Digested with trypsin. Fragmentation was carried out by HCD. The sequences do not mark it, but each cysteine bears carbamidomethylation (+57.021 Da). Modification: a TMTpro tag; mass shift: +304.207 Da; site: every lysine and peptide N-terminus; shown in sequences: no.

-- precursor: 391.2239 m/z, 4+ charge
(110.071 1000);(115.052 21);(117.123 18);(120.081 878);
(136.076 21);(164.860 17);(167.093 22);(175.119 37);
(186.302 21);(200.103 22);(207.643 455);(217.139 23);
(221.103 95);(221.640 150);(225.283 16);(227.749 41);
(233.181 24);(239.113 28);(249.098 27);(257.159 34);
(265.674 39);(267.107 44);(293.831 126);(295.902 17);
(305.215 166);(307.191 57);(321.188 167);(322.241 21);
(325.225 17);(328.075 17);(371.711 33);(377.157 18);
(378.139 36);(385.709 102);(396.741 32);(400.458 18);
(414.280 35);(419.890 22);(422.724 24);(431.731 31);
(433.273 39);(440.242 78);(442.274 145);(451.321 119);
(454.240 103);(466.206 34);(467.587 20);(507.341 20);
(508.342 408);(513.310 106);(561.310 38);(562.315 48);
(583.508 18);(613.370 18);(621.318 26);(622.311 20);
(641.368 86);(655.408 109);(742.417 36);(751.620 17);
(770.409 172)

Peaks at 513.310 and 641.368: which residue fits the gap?
The residue mass of glutamine (Q) is 128.059, which matches the gap of 128.058.

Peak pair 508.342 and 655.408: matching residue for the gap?
Spacing 147.066 -> phenylalanine (F), residue mass 147.068.

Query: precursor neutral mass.
Computed: 1560.866 Da. Method: (m/z − 1.00728) × 4.

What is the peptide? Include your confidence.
{"HAQEHFGK": "high"}

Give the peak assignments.
- imm. H, 110.07
- imm. F, 120.08
- int(AQ), 200.10
- b1²⁺, 221.64
- int(EH-CO), 239.11
- int(EH-H2O), 249.10
- b2²⁺, 257.16
- int(EH), 267.11
- cleaved tag, 305.22
- b3²⁺, 321.19
- b4²⁺, 385.71
- y4²⁺, 396.74
- a1, 414.28
- b1, 442.27
- y1, 451.32
- b5²⁺, 454.24
- int(AQEH), 466.21
- y2, 508.34
- b2, 513.31
- a3, 613.37
- b3, 641.37
- y3, 655.41
- a4, 742.42
- b4, 770.41

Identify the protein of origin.
Serotransferrin (TF, Q29443, Bos taurus), residues 292 to 299.

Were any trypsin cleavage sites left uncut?
The peptide contains none.